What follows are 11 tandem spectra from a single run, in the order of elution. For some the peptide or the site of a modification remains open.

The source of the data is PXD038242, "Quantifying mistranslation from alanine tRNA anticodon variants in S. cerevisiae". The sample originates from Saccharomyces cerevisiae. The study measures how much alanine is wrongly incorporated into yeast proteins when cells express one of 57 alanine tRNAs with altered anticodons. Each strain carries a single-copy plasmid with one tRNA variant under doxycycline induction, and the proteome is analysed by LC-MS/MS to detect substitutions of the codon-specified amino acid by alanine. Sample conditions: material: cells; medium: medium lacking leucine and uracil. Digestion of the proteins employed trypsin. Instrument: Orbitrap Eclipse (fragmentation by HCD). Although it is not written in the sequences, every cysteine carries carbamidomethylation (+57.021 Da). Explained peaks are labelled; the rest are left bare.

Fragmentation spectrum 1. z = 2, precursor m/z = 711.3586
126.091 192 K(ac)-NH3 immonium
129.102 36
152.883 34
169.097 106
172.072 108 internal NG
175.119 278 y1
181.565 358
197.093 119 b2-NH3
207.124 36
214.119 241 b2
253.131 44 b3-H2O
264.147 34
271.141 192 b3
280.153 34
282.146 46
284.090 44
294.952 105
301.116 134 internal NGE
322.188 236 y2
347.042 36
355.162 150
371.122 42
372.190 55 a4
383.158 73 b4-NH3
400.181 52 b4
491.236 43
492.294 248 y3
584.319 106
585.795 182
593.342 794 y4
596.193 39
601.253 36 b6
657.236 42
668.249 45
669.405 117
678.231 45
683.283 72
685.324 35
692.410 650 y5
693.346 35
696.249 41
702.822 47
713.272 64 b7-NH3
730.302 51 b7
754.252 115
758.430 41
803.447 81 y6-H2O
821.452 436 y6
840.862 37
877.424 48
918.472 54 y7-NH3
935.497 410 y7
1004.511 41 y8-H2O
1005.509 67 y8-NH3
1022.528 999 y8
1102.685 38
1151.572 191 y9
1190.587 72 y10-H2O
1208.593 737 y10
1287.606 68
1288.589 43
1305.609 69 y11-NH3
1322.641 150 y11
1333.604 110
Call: VNGESNEVTK[+42.0106]FR
Conf.: 0.99
Modifications: acetylation on K10; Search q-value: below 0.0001; Source protein: PAB1-binding protein 1 (PBP1, P53297); Residues: 161-172; Measured neutral mass: 1420.703 Da

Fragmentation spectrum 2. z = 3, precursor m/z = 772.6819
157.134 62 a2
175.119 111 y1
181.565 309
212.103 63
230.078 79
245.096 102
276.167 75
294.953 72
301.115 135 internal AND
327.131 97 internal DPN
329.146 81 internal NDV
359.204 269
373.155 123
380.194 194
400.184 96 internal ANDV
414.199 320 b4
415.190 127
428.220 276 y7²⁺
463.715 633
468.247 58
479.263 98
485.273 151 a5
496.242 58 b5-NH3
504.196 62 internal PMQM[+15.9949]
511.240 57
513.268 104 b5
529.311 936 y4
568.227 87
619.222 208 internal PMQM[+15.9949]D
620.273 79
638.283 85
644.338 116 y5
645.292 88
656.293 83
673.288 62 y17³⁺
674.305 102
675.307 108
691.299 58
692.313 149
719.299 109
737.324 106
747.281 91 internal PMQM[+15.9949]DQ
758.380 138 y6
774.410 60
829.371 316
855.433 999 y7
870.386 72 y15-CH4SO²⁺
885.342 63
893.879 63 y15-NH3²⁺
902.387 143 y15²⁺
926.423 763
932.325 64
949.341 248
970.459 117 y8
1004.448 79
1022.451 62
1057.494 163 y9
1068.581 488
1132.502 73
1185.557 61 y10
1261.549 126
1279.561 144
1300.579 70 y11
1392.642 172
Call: LANDVPMQM[+15.9949]DQSDPNDPK[+42.0106]SR
Conf.: 0.55
Alternatives: LANDVPM[+15.9949]QMDQSDPNDPK[+42.0106]SR (0.45)
Localization is not certain.
Source protein: Protein transport protein SEC24 (SEC24, P40482); Residues: 258-277; Measured neutral mass: 2315.024 Da

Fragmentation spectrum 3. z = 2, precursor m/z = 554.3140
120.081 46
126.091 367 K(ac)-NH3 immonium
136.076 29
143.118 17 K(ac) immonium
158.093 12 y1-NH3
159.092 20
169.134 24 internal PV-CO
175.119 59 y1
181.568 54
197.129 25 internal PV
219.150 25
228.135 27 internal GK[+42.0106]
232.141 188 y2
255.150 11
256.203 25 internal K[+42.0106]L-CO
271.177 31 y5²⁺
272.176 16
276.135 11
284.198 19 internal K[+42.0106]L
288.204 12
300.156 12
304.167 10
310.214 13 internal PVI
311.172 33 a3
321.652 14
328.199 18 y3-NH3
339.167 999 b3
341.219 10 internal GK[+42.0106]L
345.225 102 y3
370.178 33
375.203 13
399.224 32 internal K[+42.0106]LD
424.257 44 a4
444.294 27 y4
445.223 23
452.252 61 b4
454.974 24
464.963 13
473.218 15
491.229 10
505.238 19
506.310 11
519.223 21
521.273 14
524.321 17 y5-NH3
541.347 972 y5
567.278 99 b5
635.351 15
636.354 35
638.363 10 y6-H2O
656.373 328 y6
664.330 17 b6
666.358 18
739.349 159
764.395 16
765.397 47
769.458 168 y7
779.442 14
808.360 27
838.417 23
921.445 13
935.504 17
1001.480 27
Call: [-17.0265]-QGK[+42.0106]LDPVIGR
Conf.: 0.99
Modifications: cyclisation to pyroglutamate on the N-terminus and acetylation on K3; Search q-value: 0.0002; Source protein: Heat shock protein 104 (HSP104, P31539); Residues: 180-189; Measured neutral mass: 1106.613 Da

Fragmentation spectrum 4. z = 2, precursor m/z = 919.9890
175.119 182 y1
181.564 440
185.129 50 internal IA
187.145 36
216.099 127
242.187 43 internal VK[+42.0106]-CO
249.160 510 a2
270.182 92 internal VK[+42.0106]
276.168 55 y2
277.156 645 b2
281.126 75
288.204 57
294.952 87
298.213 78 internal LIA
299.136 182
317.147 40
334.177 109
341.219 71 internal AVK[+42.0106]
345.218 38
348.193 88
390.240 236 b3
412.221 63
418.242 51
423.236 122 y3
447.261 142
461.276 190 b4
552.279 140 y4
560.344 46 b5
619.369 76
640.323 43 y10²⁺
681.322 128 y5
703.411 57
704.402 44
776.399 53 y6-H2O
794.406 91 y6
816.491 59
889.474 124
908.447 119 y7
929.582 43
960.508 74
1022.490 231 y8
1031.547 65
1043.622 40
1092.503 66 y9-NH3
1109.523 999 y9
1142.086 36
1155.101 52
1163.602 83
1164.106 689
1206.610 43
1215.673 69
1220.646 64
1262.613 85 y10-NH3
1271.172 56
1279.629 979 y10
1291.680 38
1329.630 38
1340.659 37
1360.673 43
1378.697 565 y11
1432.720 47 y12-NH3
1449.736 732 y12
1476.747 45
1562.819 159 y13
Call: YLIAVK[+42.0106]SNNLEEFTR
Conf.: 0.99
Modifications: acetylation on K6; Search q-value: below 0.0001; Source protein: Protein CAJ1 (CAJ1, P39101); Residues: 194-208; Measured neutral mass: 1837.963 Da

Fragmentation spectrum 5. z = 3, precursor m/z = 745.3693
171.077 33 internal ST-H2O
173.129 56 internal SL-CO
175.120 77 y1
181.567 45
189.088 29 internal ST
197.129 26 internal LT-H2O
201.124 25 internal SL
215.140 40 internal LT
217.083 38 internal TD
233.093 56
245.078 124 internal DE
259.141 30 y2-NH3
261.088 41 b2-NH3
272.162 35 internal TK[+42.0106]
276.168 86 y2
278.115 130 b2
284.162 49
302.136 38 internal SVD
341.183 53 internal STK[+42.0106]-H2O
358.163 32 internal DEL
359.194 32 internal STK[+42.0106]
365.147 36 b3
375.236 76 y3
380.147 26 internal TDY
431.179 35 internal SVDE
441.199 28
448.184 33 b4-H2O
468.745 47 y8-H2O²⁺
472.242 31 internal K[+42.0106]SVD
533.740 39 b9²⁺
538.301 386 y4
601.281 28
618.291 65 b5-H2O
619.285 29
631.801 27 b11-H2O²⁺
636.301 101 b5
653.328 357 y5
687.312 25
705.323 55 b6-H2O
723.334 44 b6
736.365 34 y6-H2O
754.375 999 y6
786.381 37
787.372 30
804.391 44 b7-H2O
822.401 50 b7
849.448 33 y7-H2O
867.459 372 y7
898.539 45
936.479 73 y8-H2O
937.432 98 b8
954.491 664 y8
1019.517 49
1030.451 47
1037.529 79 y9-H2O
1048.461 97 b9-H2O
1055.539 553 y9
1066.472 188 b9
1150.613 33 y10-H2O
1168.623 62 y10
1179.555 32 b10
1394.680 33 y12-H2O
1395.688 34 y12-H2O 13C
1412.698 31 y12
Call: YNSTK[+42.0106]SVDELTSLTDYVTR
Conf.: 0.99
Modifications: acetylation on K5; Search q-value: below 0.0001; Measured neutral mass: 2233.086 Da

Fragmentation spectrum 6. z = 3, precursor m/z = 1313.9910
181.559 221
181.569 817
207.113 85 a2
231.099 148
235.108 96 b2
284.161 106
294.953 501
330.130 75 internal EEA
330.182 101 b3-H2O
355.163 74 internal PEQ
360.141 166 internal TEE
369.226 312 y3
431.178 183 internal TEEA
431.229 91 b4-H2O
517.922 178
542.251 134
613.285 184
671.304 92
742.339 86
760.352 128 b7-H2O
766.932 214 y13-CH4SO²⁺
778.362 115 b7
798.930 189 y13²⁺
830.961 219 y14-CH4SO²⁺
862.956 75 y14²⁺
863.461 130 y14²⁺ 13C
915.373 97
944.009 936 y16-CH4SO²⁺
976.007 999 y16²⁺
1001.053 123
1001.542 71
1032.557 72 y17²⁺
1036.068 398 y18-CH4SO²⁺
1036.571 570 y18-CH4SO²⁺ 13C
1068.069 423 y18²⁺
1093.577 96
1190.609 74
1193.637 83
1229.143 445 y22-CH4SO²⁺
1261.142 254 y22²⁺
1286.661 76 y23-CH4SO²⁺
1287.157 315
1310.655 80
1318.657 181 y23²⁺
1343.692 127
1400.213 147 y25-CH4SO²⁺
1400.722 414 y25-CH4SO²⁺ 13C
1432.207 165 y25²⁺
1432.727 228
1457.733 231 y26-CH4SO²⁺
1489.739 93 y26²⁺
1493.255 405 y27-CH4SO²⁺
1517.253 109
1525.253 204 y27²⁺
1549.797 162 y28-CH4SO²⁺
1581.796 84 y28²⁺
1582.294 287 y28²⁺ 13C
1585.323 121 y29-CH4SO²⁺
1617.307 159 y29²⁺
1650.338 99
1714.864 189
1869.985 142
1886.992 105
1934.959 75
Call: FSITEEAIADNLDAAEDAIPEQPLEQK[+42.0106]LM[+15.9949]SSRPPR
Conf.: 0.90
Modifications: acetylation on K27 and oxidation on M29; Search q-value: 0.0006; Source protein: Multifunctional protein URA2 (URA2, P07259); Residues: 1856-1890; Measured neutral mass: 3938.951 Da

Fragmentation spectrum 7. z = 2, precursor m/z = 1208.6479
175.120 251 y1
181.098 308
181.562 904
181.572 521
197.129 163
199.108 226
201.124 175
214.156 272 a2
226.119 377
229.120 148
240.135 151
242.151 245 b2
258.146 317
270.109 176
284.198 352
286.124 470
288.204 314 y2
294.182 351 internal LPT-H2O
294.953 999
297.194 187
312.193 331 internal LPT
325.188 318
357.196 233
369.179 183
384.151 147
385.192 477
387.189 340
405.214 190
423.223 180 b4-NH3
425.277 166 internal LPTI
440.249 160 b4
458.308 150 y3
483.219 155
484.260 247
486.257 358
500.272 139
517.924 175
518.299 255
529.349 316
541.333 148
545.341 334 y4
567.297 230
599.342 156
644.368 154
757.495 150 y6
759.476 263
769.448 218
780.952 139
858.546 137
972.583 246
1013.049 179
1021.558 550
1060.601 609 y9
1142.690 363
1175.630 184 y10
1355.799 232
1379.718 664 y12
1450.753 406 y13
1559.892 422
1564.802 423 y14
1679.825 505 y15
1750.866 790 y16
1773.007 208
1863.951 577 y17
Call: QLPTILADNAGFDSSELVSK[+42.0106]LR
Conf.: 0.99
Modifications: acetylation on K20; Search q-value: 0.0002; Source protein: T-complex protein 1 subunit beta (CCT2, P39076); Residues: 439-460; Measured neutral mass: 2415.281 Da

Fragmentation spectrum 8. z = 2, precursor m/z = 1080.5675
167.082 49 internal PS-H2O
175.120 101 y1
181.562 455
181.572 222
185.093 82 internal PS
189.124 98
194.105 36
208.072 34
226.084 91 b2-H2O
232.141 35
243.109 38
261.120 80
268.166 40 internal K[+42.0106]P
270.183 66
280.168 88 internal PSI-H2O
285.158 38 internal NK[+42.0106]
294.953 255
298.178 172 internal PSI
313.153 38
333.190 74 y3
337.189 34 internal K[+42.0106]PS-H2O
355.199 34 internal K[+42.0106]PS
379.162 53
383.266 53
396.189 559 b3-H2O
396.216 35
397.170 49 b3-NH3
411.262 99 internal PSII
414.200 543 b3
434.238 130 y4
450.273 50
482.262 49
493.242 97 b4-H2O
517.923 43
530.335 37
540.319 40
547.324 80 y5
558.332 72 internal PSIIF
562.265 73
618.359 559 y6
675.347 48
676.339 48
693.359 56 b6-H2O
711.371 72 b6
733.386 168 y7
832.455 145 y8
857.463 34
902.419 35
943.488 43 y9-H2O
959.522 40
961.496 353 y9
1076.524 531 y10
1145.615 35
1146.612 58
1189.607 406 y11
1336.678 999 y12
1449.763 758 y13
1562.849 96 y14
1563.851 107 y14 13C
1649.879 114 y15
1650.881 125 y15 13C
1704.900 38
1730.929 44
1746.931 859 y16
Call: ENK[+42.0106]PSIIFIDEVDALTGTR
Conf.: 0.99
Modifications: acetylation on K3; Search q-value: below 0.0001; Source protein: Vacuolar protein sorting-associated protein 4 (VPS4, P52917); Residues: 223-241; Measured neutral mass: 2159.120 Da

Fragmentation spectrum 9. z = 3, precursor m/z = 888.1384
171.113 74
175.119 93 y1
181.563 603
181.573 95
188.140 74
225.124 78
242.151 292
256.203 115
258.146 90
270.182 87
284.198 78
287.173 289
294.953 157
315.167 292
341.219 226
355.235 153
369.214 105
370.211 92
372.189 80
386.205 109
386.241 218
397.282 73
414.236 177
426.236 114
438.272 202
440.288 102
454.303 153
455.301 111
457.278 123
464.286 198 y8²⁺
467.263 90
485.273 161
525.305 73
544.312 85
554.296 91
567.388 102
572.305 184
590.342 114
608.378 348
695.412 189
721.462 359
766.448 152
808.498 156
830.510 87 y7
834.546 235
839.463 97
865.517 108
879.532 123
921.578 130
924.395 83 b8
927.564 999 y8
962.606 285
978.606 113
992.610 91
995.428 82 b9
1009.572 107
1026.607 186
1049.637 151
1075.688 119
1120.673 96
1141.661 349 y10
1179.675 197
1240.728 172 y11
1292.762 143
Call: MSSFGDWIALSNIVDVPTAK[+42.0106]IISR
Conf.: 0.90
Modifications: acetylation on K20; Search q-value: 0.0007; Source protein: Bifunctional purine biosynthesis protein ADE17 (ADE17, P38009); Residues: 311-334; Measured neutral mass: 2661.393 Da

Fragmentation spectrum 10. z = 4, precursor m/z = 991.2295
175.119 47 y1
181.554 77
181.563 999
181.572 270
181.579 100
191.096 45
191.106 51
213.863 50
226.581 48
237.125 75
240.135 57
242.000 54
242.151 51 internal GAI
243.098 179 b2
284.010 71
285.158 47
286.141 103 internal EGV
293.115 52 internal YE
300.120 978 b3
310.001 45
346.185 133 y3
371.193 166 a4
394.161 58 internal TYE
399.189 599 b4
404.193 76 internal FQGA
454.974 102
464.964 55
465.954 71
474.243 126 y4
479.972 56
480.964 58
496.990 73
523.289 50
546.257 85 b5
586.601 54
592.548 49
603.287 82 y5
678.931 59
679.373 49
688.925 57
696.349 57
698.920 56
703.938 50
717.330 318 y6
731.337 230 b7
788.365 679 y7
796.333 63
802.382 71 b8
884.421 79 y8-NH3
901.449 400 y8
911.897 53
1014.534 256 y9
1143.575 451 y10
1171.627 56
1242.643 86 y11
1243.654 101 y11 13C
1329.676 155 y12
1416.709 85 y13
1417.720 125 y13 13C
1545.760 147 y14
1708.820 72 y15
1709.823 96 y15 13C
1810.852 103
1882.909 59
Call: [+42.0106]-AEGVFQGAIGIDLGTTYSCVATYESSVEIIANEQGNR
Conf.: 0.99
Modifications: acetylation on the N-terminus; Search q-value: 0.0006; Measured neutral mass: 3960.889 Da

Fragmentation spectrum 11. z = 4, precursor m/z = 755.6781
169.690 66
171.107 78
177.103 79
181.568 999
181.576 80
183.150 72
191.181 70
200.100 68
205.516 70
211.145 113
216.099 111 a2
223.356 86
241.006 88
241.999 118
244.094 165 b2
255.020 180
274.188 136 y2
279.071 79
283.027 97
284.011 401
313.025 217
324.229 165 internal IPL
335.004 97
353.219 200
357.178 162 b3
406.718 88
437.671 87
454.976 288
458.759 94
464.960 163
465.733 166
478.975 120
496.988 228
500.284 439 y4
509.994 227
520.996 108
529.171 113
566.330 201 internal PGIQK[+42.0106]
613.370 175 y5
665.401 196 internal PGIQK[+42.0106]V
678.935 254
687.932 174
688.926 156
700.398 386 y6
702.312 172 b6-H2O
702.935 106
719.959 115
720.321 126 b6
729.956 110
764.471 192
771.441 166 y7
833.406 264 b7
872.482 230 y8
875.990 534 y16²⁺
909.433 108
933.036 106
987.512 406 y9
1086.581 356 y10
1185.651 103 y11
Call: NEIESFIPLLLPGIQK[+42.0106]VVDTASLPEVR
Conf.: 0.99
Modifications: acetylation on K16; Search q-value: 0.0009; Source protein: [NU+] prion formation protein 1 (NEW1, Q08972); Residues: 422-448; Measured neutral mass: 3018.683 Da